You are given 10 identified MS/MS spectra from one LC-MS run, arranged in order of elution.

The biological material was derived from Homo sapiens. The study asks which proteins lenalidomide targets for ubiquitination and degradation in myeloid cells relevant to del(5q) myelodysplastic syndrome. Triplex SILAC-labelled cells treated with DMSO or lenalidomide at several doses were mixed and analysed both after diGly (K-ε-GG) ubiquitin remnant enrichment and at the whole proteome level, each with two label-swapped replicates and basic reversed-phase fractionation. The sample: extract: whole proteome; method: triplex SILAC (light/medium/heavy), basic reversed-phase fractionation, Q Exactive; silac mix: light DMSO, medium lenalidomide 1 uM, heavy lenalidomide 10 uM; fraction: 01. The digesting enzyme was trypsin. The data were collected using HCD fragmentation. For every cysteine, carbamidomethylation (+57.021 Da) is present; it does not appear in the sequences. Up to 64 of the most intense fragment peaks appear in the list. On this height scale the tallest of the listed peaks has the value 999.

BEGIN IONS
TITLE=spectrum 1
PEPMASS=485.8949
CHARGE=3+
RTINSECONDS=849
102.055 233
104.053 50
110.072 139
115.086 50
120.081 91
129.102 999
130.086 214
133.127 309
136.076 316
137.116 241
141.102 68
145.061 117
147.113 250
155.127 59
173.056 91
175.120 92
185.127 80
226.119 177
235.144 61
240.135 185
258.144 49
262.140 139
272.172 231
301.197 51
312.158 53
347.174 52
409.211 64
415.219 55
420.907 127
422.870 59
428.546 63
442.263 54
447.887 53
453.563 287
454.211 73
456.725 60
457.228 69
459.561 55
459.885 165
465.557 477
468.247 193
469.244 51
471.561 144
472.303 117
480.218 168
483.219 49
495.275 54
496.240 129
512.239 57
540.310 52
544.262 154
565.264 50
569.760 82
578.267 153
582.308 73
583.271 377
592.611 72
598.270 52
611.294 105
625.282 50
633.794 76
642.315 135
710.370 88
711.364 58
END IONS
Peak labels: y1 +K (147.11) | y2 +D (262.14) | y3 +F (409.21) | y4 +S (496.24) | y5 +S (583.27) | y6 +K (711.36) | y8++ +SN (456.73) | y10++ +NE (578.27) | y11++ +K (642.32) | y11+++ (428.55) | b1 +[Carbamyl]-E (173.06) | y1-H2O (129.10) | y1-NH3 (130.09) | y5-H2O (565.26) | y9-H2O++ (512.24) | y10-NH3++ (569.76) | a1 (145.06) | parent-NH3+++ (480.22) | Imm-E (102.06) | Imm-F (120.08) | y8++ 13C (457.23)
Leading candidate: [Carbamyl]-EKNESNKSSFDK, probability 99%
Modified residues: carbamylation on the N-terminus | Precursor mass error: -0.6 ppm

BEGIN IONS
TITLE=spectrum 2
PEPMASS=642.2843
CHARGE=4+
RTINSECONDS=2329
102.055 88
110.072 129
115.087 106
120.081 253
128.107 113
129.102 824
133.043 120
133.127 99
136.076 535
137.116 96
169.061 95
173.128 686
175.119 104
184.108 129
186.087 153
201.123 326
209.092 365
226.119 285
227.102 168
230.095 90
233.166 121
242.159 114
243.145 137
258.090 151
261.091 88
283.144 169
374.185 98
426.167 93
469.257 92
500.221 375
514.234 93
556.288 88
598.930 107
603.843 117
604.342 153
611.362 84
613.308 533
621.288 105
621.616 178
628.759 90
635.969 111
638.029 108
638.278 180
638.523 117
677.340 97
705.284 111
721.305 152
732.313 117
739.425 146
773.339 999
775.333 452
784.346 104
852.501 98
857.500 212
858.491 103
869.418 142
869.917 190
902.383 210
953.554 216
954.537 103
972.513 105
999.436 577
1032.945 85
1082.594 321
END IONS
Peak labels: y1 +R (175.12) | y3 +FF (469.26) | y4 +S (556.29) | y5 +G (613.31) | y6 +C (773.34) | y7 +E (902.38) | y8 +P (999.44) | y8++ (500.22) | y10++ +PC (628.76) | y15+++ (621.29) | y19+++ (775.33) | b2 +NK (243.15) | b3 +M (374.19) | b6 +ESD (705.28) | b13++ (784.35) | b2-NH3 (226.12) | parent-NH3++++ (638.03) | internal PE-H2O (209.09) | internal PE (227.10) | internal PC-CO (230.10) | internal PC (258.09) | internal ME (261.09) | Imm-E (102.06) | Imm-F (120.08) | Imm-C(cam) (133.04) | Imm-Y (136.08) | parent-NH3++++ 13C (638.28)
Leading candidate: NKMESDGEKKYPCPECGSFFR, probability 99%
Modified residues: only the fixed ones | Precursor mass error: -0.2 ppm

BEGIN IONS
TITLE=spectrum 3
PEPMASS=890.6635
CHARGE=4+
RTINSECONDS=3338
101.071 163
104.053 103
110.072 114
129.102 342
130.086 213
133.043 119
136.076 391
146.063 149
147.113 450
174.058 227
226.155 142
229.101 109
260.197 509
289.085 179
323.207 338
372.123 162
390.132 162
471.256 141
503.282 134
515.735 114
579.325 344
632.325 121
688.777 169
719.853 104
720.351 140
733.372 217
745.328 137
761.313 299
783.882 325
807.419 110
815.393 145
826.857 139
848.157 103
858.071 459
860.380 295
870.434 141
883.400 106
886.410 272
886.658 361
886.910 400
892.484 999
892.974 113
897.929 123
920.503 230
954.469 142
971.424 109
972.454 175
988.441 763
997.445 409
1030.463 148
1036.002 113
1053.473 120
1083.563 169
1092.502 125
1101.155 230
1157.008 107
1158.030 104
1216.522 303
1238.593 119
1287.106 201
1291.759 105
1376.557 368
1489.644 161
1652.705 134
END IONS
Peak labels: y1 +K (147.11) | y2 +I (260.20) | y4 +NE (503.28) | y5 +E (632.33) | y6 +T (733.37) | y7 +H (870.43) | y8 +C (1030.46) | y8++ (515.74) | y10 +GE (1216.52) | y11 +C (1376.56) | y11++ (688.78) | y12 +I (1489.64) | y12++ (745.33) | y13 +Y (1652.71) | y13++ (826.86) | y14++ +I (883.40) | y16++ +PM (997.45) | y21+++ (858.07) | b1 +[Acetyl]-M (174.06) | b2 +D (289.09) | b3 +T (390.13) | b6 +QKD (761.31) | b7 +V (860.38) | b8 +Q (988.44) | b12++ (719.85) | b13++ +Q (783.88) | b15++ +PM (897.93) | b16++ +I (954.47) | b17++ +Y (1036.00) | y1-H2O (129.10) | y1-NH3 (130.09) | b3-H2O (372.12) | a1 (146.06) | parent-NH3++++ (886.41) | internal PK (226.16) | internal PM (229.10) | internal PPK (323.21) | internal QKDV (471.26) | internal PPKQQ (579.33) | Imm-Q (101.07) | Imm-M (104.05) | Imm-H (110.07) | Imm-C(cam) (133.04) | Imm-Y (136.08) | b12++ 13C (720.35) | parent-NH3++++ 13C (886.66) | parent-NH3++++ 13C2 (886.91)
Leading candidate: [Acetyl]-MDTQKDVQPPKQQPMIYICGECHTENEIK, probability 99%
Modified residues: acetylation on the N-terminus | Precursor mass error: -0.1 ppm

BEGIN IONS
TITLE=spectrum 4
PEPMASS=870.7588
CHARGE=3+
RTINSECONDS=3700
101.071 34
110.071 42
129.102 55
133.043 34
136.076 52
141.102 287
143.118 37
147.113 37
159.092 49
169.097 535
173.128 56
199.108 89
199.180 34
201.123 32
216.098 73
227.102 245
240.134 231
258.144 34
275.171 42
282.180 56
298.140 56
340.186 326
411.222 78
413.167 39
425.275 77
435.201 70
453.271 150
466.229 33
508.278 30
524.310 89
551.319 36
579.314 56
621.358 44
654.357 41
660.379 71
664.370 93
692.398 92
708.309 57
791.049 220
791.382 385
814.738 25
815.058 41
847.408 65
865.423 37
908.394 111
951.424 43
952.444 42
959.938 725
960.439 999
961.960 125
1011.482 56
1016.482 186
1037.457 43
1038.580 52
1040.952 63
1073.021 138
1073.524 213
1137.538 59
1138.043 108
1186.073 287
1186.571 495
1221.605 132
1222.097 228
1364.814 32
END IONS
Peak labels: y1 +K (147.11) | y2 +Q (275.17) | y3 +C (435.20) | y5 +SW (708.31) | y7 +AE (908.39) | y17++ (959.94) | y18++ +L (1016.48) | y19++ +L (1073.02) | y20++ +E (1137.54) | y21++ +P (1186.07) | y21+++ (791.05) | b2 +AP (169.10) | b3 +A (240.13) | b5 +PE (466.23) | b6 +L (579.31) | b7 +L (692.40) | y1-H2O (129.10) | y2-NH3 (258.14) | y17-NH3++ (951.42) | a2 (141.10) | a6 (551.32) | internal LPA (282.18) | internal APE (298.14) | internal PEL (340.19) | internal APEL (411.22) | internal PELL (453.27) | internal PAPEL (508.28) | internal PAPELL (621.36) | Imm-Q (101.07) | Imm-C(cam) (133.04) | Imm-W (159.09) | y21+++ 13C (791.38) | y17++ 13C (960.44) | y19++ 13C (1073.52) | y20++ 13C (1138.04) | y21++ 13C (1186.57)
Leading candidate: APAPELLPANVAGRETDAESWCQK, probability 90%
Modified residues: only the fixed ones | Precursor mass error: +0.1 ppm

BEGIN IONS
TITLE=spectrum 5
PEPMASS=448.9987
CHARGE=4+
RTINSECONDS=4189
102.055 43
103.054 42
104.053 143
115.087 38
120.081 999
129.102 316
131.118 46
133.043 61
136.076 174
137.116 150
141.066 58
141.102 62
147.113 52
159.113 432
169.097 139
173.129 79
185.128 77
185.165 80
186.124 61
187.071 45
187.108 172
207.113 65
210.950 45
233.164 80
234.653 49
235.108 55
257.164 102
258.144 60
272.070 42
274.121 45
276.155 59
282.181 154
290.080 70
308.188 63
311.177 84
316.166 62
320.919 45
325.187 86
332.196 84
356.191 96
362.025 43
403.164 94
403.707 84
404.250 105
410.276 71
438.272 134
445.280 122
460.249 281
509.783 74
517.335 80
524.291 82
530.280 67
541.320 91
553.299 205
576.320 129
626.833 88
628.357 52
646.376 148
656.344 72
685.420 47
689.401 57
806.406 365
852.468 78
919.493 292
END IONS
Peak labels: y1 +K (147.11) | y2 +E (276.16) | y3 +K (404.25) | y4 +I (517.34) | y5 +E (646.38) | y6 +C (806.41) | y6++ (403.71) | y7 +L (919.49) | y7++ (460.25) | y8++ +V (509.78) | y9++ +S (553.30) | y10++ +F (626.83) | b5 (541.32) | y1-H2O (129.10) | y2-H2O (258.14) | b5-NH3 (524.29) | internal PA-CO (141.10) | internal SV-CO (159.11) | internal PA (169.10) | internal AL (185.13) | internal SV (187.11) | internal FS-CO (207.11) | internal FS (235.11) | internal CE-H2O (272.07) | internal LC (274.12) | internal PAL (282.18) | internal CE (290.08) | internal ALF (332.20) | internal LCE (403.16) | internal KPAL (410.28) | Imm-E (102.06) | Imm-M (104.05) | Imm-F (120.08) | Imm-C(cam) (133.04)
Leading candidate: MKPALFSVLCEIKEK, probability 99%
Modified residues: only the fixed ones | Precursor mass error: +1.7 ppm

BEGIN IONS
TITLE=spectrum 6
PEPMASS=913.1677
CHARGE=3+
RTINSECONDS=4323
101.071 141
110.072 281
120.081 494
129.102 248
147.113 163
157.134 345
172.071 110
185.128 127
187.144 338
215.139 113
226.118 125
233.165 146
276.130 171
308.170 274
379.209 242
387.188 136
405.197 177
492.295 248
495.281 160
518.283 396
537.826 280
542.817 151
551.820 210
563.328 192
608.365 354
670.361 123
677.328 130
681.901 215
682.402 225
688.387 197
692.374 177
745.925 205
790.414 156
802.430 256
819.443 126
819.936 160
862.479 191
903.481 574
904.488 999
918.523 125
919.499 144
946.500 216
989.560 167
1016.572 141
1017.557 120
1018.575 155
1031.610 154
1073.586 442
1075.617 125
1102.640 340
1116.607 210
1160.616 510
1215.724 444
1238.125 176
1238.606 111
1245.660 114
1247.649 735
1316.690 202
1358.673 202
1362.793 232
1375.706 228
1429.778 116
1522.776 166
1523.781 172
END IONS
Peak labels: y1 +K (147.11) | y3 +EE (405.20) | y4 +I (518.28) | y6 +GI (688.39) | y7 +N (802.43) | y8 +T (903.48) | y9 +L (1016.57) | y10 +G (1073.59) | y11 +S (1160.62) | y12 +S (1247.65) | y13 +Q (1375.71) | y14 +F (1522.78) | b2 +AI (185.13) | b10 (989.56) | b10++ (495.28) | b11 +I (1102.64) | b11++ (551.82) | b12 +L (1215.72) | b12++ (608.37) | b13 +F (1362.79) | b13++ (681.90) | b14++ +Q (745.93) | y1-H2O (129.10) | y3-H2O (387.19) | y13-NH3 (1358.67) | b11-H2O++ (542.82) | a2 (157.13) | internal NG (172.07) | internal LT-CO (187.14) | internal LT (215.14) | Imm-Q (101.07) | Imm-H (110.07) | Imm-F (120.08) | b13++ 13C (682.40) | y14 13C (1523.78)
Leading candidate: AIKGPHLANSILFQSSGLTNGIIEEK, probability 99%
Modified residues: none | Precursor mass error: +0.1 ppm

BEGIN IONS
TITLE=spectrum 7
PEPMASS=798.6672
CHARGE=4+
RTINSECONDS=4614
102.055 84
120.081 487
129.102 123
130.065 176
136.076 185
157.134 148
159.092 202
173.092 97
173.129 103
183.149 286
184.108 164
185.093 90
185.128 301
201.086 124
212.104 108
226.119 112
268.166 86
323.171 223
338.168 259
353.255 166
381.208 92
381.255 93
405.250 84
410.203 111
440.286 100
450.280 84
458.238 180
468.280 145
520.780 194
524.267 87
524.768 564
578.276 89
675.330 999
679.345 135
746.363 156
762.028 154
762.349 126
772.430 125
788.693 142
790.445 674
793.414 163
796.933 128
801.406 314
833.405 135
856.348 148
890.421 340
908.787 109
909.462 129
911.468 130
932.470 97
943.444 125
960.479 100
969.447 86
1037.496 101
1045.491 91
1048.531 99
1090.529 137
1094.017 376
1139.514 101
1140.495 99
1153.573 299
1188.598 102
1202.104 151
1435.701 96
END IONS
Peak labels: y6 (578.28) | y7 +P (675.33) | y7++ (338.17) | y8 +A (746.36) | y9 +S (833.41) | y10 +G (890.42) | y11 +F (1037.50) | y15 (1435.70) | y18++ +WNK (932.47) | y24+++ (801.41) | y27+++ +PPQ (908.79) | b3 +LGP (268.17) | b4 +I (381.26) | b5 +S (468.28) | b8 +PPQ (790.45) | y1-H2O (129.10) | b8-H2O (772.43) | a4 (353.26) | a5 (440.29) | internal PPQ (323.17) | internal SPPQ (410.20) | Imm-E (102.06) | Imm-F (120.08) | Imm-W (159.09)
Leading candidate: LGPISPPQPPSVSAWNKPLTSFGSAPSSEGAK, probability 90%
Modified residues: none | Precursor mass error: +3.1 ppm

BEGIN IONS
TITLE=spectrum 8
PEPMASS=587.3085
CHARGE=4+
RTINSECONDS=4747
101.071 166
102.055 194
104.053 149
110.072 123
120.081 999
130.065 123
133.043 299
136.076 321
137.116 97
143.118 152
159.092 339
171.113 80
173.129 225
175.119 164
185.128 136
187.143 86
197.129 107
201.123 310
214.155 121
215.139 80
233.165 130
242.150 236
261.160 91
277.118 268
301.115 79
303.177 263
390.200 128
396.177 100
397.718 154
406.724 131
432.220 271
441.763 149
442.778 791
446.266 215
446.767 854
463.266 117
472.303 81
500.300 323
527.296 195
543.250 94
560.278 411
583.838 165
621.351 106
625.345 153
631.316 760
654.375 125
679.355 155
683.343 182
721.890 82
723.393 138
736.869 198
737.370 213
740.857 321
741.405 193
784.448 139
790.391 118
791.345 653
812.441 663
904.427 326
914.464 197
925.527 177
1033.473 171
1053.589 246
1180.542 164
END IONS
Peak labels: y1 +R (175.12) | y2 +Q (303.18) | y3 +E (432.22) | y4 +Q (560.28) | y5 +A (631.32) | y6 +C (791.35) | y6++ (396.18) | y7 +L (904.43) | y8 +E (1033.47) | y9 +F (1180.54) | b4 (500.30) | b6 +PG (654.38) | b7 +S (741.41) | b8 +A (812.44) | b8++ (406.72) | b9 +L (925.53) | b9++ (463.27) | b10 +Q (1053.59) | b10++ (527.30) | b11++ +I (583.84) | b13++ +FE (721.89) | y4-NH3 (543.25) | b7-H2O (723.39) | b8-H2O++ (397.72) | a4 (472.30) | a8 (784.45) | internal AL (185.13) | internal PV (197.13) | internal LQ-CO (214.16) | internal IF-CO (233.17) | internal LQ (242.15) | internal IF (261.16) | internal FE (277.12) | internal IFE (390.20) | Imm-Q (101.07) | Imm-E (102.06) | Imm-F (120.08) | Imm-C(cam) (133.04)
Leading candidate: FRPVPGSALQIFELCAQEQR, probability 99%
Modified residues: only the fixed ones | Precursor mass error: +4.2 ppm

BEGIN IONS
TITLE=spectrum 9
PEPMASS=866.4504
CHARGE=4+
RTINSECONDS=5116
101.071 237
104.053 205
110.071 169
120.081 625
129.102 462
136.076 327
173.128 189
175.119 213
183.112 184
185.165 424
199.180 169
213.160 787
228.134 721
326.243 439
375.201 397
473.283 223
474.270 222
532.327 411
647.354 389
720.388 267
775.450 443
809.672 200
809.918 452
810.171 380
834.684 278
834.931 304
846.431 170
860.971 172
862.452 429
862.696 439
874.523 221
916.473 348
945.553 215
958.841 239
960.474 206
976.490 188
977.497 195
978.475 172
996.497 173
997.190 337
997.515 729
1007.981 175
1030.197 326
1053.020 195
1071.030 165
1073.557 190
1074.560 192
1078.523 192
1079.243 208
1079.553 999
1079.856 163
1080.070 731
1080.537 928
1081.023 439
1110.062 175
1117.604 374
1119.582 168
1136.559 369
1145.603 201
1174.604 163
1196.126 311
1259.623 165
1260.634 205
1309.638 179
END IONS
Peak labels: y1 +R (175.12) | y4 +LML (532.33) | y5 +D (647.35) | y6 +K (775.45) | y7 +V (874.52) | y8 +A (945.55) | y8++ (473.28) | y10 +GD (1117.60) | y25+++ (958.84) | y26+++ +D (997.19) | y27+++ +V (1030.20) | y28+++ +F (1079.24) | y28++++ (809.67) | b3 +GAV (228.13) | b4 +F (375.20) | b5 +V (474.27) | b8 +DKE (846.43) | b9 +N (960.47) | b10 +L (1073.56) | b11 +T (1174.60) | b19++ (1053.02) | b23++ (1259.62) | a2 (101.07) | Imm-M (104.05) | Imm-F (120.08) | y28++++ 13C (809.92) | y28++++ 13C2 (810.17) | b10 13C (1074.56)
Leading candidate: GAVFVDKENLTMPGLRFDNIQGDAVKDLMLR, probability 99%
Modified residues: none | Precursor mass error: -2.1 ppm

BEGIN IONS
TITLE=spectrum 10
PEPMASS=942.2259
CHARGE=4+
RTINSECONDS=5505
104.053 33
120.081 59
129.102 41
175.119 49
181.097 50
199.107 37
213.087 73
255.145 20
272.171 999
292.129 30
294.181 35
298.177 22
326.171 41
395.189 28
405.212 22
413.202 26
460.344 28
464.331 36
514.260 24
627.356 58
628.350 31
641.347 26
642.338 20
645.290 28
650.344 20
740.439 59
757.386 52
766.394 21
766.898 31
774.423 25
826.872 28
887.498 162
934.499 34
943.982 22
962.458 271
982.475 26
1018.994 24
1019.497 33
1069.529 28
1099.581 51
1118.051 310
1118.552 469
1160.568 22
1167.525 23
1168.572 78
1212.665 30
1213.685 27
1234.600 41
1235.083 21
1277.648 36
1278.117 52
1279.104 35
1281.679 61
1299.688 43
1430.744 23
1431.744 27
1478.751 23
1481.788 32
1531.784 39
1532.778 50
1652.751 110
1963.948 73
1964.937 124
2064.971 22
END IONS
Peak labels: y1 +R (175.12) | y2 +P (272.17) | y5 +QLD (628.35) | y6 +E (757.39) | y15++ (962.46) | y16++ +I (1018.99) | y17++ +T (1069.53) | y18++ +P (1118.05) | y19++ +T (1168.57) | b6 (627.36) | b7 +L (740.44) | b8 +F (887.50) | b10 +PD (1099.58) | b11 +I (1212.67) | b12 +S (1299.69) | b12++ (650.34) | b13 +M (1430.74) | b14 +T (1531.78) | b14++ (766.39) | y2-NH3 (255.15) | b12-H2O (1281.68) | b12-H2O++ (641.35) | internal TP-H2O (181.10) | internal TP (199.11) | internal PD (213.09) | internal PDI (326.17) | internal PDIS (413.20) | internal PDISMT (645.29) | Imm-M (104.05) | Imm-F (120.08) | b14++ 13C (766.90) | y16++ 13C (1019.50) | y18++ 13C (1118.55) | b13 13C (1431.74) | b14 13C (1532.78)
Leading candidate: IKDNGVLFPDISMTPTIPWSPNRQWDEQLDPR, probability 90%
Modified residues: none | Precursor mass error: +3.3 ppm